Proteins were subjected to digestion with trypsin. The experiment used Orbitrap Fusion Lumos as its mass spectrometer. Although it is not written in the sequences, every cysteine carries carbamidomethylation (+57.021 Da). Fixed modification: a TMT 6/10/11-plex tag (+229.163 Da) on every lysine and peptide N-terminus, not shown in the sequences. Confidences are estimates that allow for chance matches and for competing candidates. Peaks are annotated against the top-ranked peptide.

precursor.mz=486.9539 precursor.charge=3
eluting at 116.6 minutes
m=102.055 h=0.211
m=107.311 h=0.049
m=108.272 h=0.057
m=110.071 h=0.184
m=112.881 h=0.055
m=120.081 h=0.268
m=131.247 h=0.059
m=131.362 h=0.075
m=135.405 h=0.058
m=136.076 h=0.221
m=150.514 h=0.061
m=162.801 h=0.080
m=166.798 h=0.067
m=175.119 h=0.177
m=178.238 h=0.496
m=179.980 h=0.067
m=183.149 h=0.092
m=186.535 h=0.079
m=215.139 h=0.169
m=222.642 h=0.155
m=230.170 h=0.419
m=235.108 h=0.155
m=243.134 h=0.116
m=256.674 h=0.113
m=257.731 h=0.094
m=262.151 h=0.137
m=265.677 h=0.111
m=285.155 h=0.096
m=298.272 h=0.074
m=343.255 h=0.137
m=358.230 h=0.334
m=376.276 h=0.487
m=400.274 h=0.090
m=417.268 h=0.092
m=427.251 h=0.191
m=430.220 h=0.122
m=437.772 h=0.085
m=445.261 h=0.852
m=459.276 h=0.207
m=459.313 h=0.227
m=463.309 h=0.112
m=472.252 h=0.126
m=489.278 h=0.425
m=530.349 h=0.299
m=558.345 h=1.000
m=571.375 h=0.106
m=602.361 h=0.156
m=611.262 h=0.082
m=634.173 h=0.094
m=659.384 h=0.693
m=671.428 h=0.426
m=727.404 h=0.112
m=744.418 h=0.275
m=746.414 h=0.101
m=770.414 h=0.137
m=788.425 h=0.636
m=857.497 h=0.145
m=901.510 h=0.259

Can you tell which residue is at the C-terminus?
Arginine, i.e. R.

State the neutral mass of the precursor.
The expression (m/z − 1.00728) × 3 evaluates to 1457.840 Da.

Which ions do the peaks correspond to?
558.345 = b_3, 445.261 = b_2, 659.384 = y_6, 788.425 = y_7, 671.428 = b_4, 489.278 = y_4, 230.170 = whole tag, 358.230 = b_1, 530.349 = a_3, 901.510 = y_8, 102.055 = E immonium, 427.251 = b_2-H2O, 175.119 = y_1, 215.139 = internal LE-CO, 602.361 = y_5, 857.497 = b_6, 262.151 = y_2, 770.414 = y_7-H2O, 472.252 = y_4-NH3, 243.134 = internal LE, 285.155 = internal GLN, 417.268 = a_2

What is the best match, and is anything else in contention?
QSILEGLNLSR - confident